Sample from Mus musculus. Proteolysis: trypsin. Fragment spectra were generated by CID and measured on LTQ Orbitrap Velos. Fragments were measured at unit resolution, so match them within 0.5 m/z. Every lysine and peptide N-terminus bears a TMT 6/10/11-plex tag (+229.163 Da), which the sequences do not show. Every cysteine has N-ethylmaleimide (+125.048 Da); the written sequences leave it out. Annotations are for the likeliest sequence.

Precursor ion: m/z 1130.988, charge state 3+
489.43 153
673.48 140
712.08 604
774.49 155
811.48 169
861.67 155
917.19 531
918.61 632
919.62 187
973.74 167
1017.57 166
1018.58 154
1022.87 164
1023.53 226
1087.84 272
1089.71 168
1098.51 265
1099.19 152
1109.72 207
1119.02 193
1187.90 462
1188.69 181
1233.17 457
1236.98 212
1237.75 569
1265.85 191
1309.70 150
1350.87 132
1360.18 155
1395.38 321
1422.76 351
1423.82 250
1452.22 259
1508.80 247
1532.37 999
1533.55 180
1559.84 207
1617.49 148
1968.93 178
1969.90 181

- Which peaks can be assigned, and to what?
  {"y2": 489.43, "y4": 673.48, "y5": 774.49, "y6": 861.67, "y7": 918.61, "y8": 1017.57, "y17": 1968.93, "b6": 1098.51, "b9": 1422.76, "b9²⁺": 712.08, "b13²⁺": 917.19, "b14²⁺": 973.74, "b15²⁺": 1023.53, "b16²⁺": 1087.84, "b18²⁺": 1187.90, "b19²⁺": 1236.98, "b20²⁺": 1265.85, "b21²⁺": 1309.70, "b22²⁺": 1360.18, "b23²⁺": 1395.38, "b24²⁺": 1452.22, "b25²⁺": 1508.80, "b22-H2O²⁺": 1350.87, "y7 isotope": 919.62, "b9 isotope": 1423.82, "y17 isotope": 1969.90}

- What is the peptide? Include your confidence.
  VPGEEKQPVPTPDLVEAEVGSTALLK (very high, 99%)

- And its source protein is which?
  Cell surface glycoprotein MUC18 (Mcam, Q8R2Y2), residues 24 to 49.

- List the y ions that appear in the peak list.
  y2, y4, y5, y6, y7, y8 and y17.

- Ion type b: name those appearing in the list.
  b6, b9, b13, b14, b15, b16, b18, b19, b20, b21, b22, b23, b24 and b25.

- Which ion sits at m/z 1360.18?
  m/z: 1360.18 | Ion: b22²⁺ | Description: the first 22 residues (VPGEEKQPVPTPDLVEAEVGST), charge 2+